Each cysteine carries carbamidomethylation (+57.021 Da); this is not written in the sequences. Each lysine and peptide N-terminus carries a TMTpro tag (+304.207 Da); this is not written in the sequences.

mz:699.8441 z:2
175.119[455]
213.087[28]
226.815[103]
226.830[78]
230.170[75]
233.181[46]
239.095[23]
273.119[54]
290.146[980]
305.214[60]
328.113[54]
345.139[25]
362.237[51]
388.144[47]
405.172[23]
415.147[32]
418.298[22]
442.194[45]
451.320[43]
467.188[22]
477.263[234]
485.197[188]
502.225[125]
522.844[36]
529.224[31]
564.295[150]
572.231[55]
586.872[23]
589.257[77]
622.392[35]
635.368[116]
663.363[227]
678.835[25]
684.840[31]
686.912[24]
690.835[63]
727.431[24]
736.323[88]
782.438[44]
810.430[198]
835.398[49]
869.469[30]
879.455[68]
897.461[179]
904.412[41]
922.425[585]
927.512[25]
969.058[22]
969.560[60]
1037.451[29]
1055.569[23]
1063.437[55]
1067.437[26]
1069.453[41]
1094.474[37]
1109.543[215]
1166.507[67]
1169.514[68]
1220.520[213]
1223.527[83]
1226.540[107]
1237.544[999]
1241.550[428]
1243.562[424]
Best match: GDSVFSPDDR - 99%
Modified residues: only the fixed ones; Elemental formula: C53[13C]7H92N14[15N]2O22; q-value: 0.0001; Stretches of unproven order: none
What each peak is: y1 at 175.12, int PD at 213.09, y2-NH3 at 273.12, y2 at 290.15, tag ion at 305.21, int PDD at 328.11, b1 at 362.24, y3-NH3 at 388.14, y3 at 405.17, int SPDD at 415.15, b2 at 477.26, y4-NH3 at 485.20, y4 at 502.23, b3 at 564.30, y5-NH3 at 572.23, y5 at 589.26, a4 at 635.37, b4 at 663.36, precursor-H2O++ at 690.84, y6 at 736.32, a5 at 782.44, b5 at 810.43, y7 at 835.40, a6 at 869.47, b6-H2O at 879.46, b6 at 897.46, y8-H2O at 904.41, y8 at 922.43, y9 at 1037.45, b8 at 1109.54

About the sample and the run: The enzyme used for digestion was trypsin. Measured on Orbitrap Fusion Lumos.